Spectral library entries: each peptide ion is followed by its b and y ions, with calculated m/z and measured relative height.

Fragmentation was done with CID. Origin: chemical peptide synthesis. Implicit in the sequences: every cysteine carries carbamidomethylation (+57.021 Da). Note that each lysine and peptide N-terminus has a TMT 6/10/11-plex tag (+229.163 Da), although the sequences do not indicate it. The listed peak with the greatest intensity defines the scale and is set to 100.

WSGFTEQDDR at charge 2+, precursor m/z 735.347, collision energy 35
<pre>
290.146; 50 = y2
331.641; 1 = y5^2
405.173; 2 = y3
416.250; 13 = b1
503.282; 8 = b2
533.231; 17 = y4
560.303; 5 = b3
662.274; 3 = y5
707.371; 29 = b4
763.322; 5 = y6
808.419; 10 = b5
910.390; 5 = y7
937.462; 29 = b6
967.412; 12 = y8
1054.444; 30 = y9
1065.520; 9 = b7
1180.547; 100 = b8
1295.574; 41 = b9
</pre>

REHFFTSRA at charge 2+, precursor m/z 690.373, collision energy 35
<pre>
386.271; 13 = b1
400.224; 2 = b4^2
434.236; 1 = y4
473.758; 2 = b5^2
515.314; 11 = b2
524.282; 3 = b6^2
567.798; 3 = b7^2
581.304; 3 = y5
645.849; 100 = b8^2
652.373; 5 = b3
728.373; 3 = y6
799.441; 3 = b4
865.432; 16 = y7
946.510; 2 = b5
994.474; 14 = y8
1134.589; 2 = b7
</pre>

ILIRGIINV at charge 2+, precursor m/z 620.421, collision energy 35
<pre>
232.129; 3 = y2
343.254; 10 = b1
363.265; 6 = b4^2
391.776; 3 = b5^2
448.318; 8 = b6^2
456.338; 8 = b2
504.860; 12 = b7^2
561.882; 100 = b8^2
569.422; 7 = b3
671.420; 4 = y6
725.523; 3 = b4
784.504; 8 = y7
895.629; 4 = b6
897.588; 26 = y8
1008.713; 7 = b7
</pre>

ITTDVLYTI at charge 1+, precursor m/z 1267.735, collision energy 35
<pre>
444.302; 3 = b2
545.350; 4 = b3
660.377; 69 = b4
759.445; 55 = b5
872.529; 93 = b6
1035.592; 100 = b7
1136.640; 51 = b8
</pre>

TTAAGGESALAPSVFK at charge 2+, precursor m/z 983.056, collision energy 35
<pre>
331.218; 3 = b1
376.276; 11 = y1
432.266; 7 = b2
503.303; 12 = b3
523.344; 19 = y2
574.340; 15 = b4
622.413; 6 = y3
631.361; 8 = b5
688.383; 7 = b6
709.445; 4 = y4
806.497; 100 = y5
817.425; 26 = b7
877.534; 41 = y6
904.457; 23 = b8
990.619; 15 = y7
1061.656; 11 = y8
1088.578; 51 = b10
1148.688; 20 = y9
1159.616; 74 = b11
1277.730; 4 = y10
1334.752; 6 = y11
1343.700; 3 = b13
1391.773; 16 = y12
1442.769; 4 = b14
1462.810; 9 = y13
1533.847; 4 = y14
1589.837; 5 = b15
1634.895; 4 = y15
</pre>

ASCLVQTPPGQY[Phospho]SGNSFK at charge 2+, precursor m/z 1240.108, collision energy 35
<pre>
376.276; 6 = y1
388.239; 2 = b2
523.344; 3 = y2
548.270; 10 = b3
610.376; 4 = y3
648.795; 1 = y9^2
661.354; 16 = b4
697.321; 1 = y10^2
724.419; 1 = y4
745.848; 8 = y11^2
760.422; 32 = b5
781.441; 5 = y5
796.371; 2 = y12^2
860.401; 5 = y13^2
868.473; 7 = y6
888.481; 53 = b6
909.935; 2 = y14^2
989.529; 100 = b7
1046.492; 2 = y16^2
1086.582; 6 = b8
1090.008; 2 = y17^2
1111.502; 11 = y7
1183.634; 11 = b9
1296.582; 53 = y9
1368.714; 5 = b11
1393.635; 30 = y10
1490.688; 72 = y11
1591.735; 10 = y12
1611.744; 4 = b12
1698.776; 2 = b13
1719.794; 1 = y13
1818.863; 4 = y14
1869.840; 2 = b15
</pre>

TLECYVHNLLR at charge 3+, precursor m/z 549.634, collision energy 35
<pre>
175.119; 5 = y1
288.203; 6 = y2
326.698; 47 = y5^2
331.218; 2 = b1
376.232; 15 = y6^2
401.287; 12 = y3
444.302; 10 = b2
457.764; 8 = y7^2
515.330; 60 = y4
537.779; 30 = y8^2
566.787; 16 = b7^2
573.345; 30 = b3
602.301; 2 = y9^2
623.808; 25 = b8^2
652.389; 100 = y5
680.350; 40 = b9^2
733.375; 37 = b4
736.892; 13 = b10^2
751.457; 21 = y6
896.439; 31 = b5
914.521; 4 = y7
995.507; 28 = b6
</pre>